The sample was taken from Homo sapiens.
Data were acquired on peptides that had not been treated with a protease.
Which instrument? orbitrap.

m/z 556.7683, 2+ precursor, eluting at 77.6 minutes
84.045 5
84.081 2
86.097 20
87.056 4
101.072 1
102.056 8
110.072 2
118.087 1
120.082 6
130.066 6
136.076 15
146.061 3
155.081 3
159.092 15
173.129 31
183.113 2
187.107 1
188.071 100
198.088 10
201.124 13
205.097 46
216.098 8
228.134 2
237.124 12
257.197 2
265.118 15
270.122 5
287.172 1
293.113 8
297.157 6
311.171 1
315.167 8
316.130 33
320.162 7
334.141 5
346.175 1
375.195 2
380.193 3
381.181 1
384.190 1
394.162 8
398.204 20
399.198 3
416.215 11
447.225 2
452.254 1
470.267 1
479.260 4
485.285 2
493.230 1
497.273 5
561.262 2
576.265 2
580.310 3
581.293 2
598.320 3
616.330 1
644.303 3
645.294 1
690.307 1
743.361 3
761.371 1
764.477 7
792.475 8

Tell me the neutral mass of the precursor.
It is 1111.522 Da, since (m/z − 1.00728) × 2 gives that value.

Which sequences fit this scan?
SINTVTYEW
Assignment confidence: high

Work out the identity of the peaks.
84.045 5 immonium E-H2O
84.081 2 ?
86.097 20 immonium L/I
87.056 4 immonium N
101.072 1 ?
102.056 8 immonium E
110.072 2 ?
118.087 1 ?
120.082 6 ?
130.066 6 ?
136.076 15 immonium Y
146.061 3 ?
155.081 3 ?
159.092 15 immonium W
173.129 31 a2+
183.113 2 b2-H2O+
187.107 1 ?
188.071 100 ?
198.088 10 internal-NT-H2O
201.124 13 b2+
205.097 46 y1+
216.098 8 internal-NT
228.134 2 internal-IN
237.124 12 internal-TY-CO
257.197 2 ?
265.118 15 internal-TY
270.122 5 ?
287.172 1 a3+
293.113 8 internal-YE
297.157 6 b3-H2O+
311.171 1 ?
315.167 8 b3+
316.130 33 y2-H2O+
320.162 7 ?
334.141 5 y2+
346.175 1 ?
375.195 2 ?
380.193 3 ?
381.181 1 ?
384.190 1 ?
394.162 8 internal-TYE
398.204 20 b4-H2O+
399.198 3 ?
416.215 11 b4+
447.225 2 ?
452.254 1 ?
470.267 1 ?
479.260 4 ?
485.285 2 ?
493.230 1 internal-VTYE
497.273 5 b5-H2O+
561.262 2 ?
576.265 2 ?
580.310 3 ?
581.293 2 ?
598.320 3 b6-H2O+
616.330 1 b6+
644.303 3 ?
645.294 1 ?
690.307 1 ?
743.361 3 ?
761.371 1 ?
764.477 7 ?
792.475 8 ?

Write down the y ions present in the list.
y1 and y2.

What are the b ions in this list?
b2, b3, b4 and b6.

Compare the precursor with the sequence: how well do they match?
The mass error is +3.1 ppm, as the calculated m/z is 556.7666.